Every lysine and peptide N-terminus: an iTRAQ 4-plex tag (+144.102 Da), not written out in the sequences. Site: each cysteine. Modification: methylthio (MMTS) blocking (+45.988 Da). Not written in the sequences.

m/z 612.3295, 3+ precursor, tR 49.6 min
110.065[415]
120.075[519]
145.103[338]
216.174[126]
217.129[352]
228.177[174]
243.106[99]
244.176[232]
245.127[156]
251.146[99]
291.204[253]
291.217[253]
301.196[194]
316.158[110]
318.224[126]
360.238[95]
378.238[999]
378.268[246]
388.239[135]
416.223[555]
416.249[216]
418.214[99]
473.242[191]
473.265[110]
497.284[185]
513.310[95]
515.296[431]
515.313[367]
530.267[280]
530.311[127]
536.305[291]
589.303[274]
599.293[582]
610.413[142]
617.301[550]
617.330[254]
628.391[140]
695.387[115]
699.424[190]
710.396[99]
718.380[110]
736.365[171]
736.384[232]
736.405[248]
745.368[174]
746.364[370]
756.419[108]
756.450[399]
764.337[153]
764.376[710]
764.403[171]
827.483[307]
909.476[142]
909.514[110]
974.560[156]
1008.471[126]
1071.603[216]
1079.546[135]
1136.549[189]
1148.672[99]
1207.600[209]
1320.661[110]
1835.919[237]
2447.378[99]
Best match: VGDGGSFPFAGALHSK
Conf.: 99%
Modified residues: only the fixed ones; Theoretical neutral mass: 1833.9617 Da; From protein: Probable pectin methylesterase CGR2 (CGR2, Q9M2Y6); Position in protein: 12-27; Taxon: Arabidopsis thaliana; Measured neutral mass: 1833.967 Da; Order not shown by the fragments: H14-S15
Peak annotations: 244.176 = b(1) | 245.127 = int(FP) | 291.217 = y(1) | 301.196 = b(2) | 360.238 = y(2)-18 | 416.223 = b(3) | 473.242 = b(4) | 515.313 = y(3) | 530.267 = b(5) | 536.305 = y(9)^2 | 589.303 = a(6) | 599.293 = b(6)-18 | 617.301 = b(6) | 628.391 = y(4) | 699.424 = y(5) | 746.364 = b(7)-18 | 756.450 = y(6) | 764.376 = b(7) | 827.483 = y(7) | 974.560 = y(8) | 1008.471 = b(9) | 1071.603 = y(9) | 1079.546 = b(10) | 1136.549 = b(11) | 1207.600 = b(12) | 1320.661 = b(13)

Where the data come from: Material from Arabidopsis thaliana was analysed. Sample conditions: material: root; fraction: SCX fraction 48. Protein cleavage by trypsin. The peptides were measured on TripleTOF 5600.